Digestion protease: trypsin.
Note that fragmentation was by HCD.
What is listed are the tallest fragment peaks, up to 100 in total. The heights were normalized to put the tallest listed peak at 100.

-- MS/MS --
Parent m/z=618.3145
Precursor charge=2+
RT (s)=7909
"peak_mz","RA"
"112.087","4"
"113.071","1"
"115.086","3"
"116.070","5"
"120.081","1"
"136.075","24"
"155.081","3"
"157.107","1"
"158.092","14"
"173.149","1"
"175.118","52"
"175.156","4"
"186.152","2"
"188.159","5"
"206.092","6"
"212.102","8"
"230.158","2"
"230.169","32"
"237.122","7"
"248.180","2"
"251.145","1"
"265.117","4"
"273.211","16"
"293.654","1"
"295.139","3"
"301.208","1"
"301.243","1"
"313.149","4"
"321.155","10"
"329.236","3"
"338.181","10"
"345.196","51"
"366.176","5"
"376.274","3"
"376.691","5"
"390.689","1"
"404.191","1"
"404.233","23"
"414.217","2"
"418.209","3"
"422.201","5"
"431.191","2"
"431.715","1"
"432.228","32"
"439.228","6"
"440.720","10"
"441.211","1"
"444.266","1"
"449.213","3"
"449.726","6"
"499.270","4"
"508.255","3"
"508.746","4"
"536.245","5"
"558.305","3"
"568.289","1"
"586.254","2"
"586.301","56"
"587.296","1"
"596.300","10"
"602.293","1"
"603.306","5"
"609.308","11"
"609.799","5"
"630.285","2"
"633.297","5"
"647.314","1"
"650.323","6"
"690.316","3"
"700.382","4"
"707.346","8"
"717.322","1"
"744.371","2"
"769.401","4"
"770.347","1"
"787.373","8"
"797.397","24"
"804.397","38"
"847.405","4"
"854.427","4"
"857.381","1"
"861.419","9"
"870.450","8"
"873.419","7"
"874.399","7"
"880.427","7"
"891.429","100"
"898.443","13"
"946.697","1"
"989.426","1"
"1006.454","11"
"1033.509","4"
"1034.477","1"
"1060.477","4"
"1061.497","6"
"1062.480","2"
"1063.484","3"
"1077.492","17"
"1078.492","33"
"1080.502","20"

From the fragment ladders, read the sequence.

Precursor record: m/z 618.3145 | charge 2+ | neutral mass 1234.614 Da.

y ladder, starting at 19.018 for water plus a proton, read from the C-terminus:
y1 175.118: +156.100 = R
y2 338.181: +163.063 = Y
y3 439.228: +101.047 = T
y5 650.323: +211.095 = possibly N + P (order not shown)
y6 707.346: +57.023 = G
y7 804.397: +97.051 = P
y8 891.429: +87.032 = S
MH+ exceeds the last y ion by 344.19, corresponding to D with the terminal +229.16

b ladder from the N-terminus, baseline proton = 1.007:
b1 345.196: +344.189 = D with the terminal +229.16
b2 432.228: +87.032 = S
b4 586.301: +154.073 = possibly G + P (order not shown)
b6 797.397: +211.096 = possibly N + P (order not shown)
b7 898.443: +101.046 = T
b8 1061.497: +163.054 = Y
Between the last b ion and the whole peptide (MH+ - H2O): 156.11 = R

Sequence with mass gaps: (tmt)-DSPG(211.096 Da)TYR.

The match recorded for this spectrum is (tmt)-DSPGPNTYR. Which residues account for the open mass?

211.096 Da is PN, whose residues add up to 211.096.
Total: 1234.615 Da calculated, 1234.614 Da from the precursor.

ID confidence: 0.99
Matched peaks: imm. R-NH3 (112.087) | imm. Y (136.075) | int PG (155.081) | y1-H2O (157.107) | y1-NH3 (158.092) | y1 (175.118) | int PN (212.102) | whole tag (230.169) | int TY-CO (237.122) | int TY (265.117) | int PNT-H2O (295.139) | int PNT (313.149) | y2-NH3 (321.155) | y2 (338.181) | b1 (345.196) | int PGPN (366.176) | a2 (404.233) | b2-H2O (414.217) | y3-NH3 (422.201) | b2 (432.228) | y3 (439.228) | y4-NH3 (536.245) | a4 (558.305) | b4-H2O (568.289) | b4 (586.301) | precursor-H2O++ (609.308) | precursor-NH3++ (609.799) | int PGPNTY (630.285) | y5-NH3 (633.297) | y5 (650.323) | y6-NH3 (690.316) | y6 (707.346) | a6 (769.401) | y7-NH3 (787.373) | b6 (797.397) | y7 (804.397) | a7 (870.450) | y8-H2O (873.419) | y8-NH3 (874.399) | b7-H2O (880.427) | y8 (891.429) | b7 (898.443) | a8 (1033.509) | b8 (1061.497)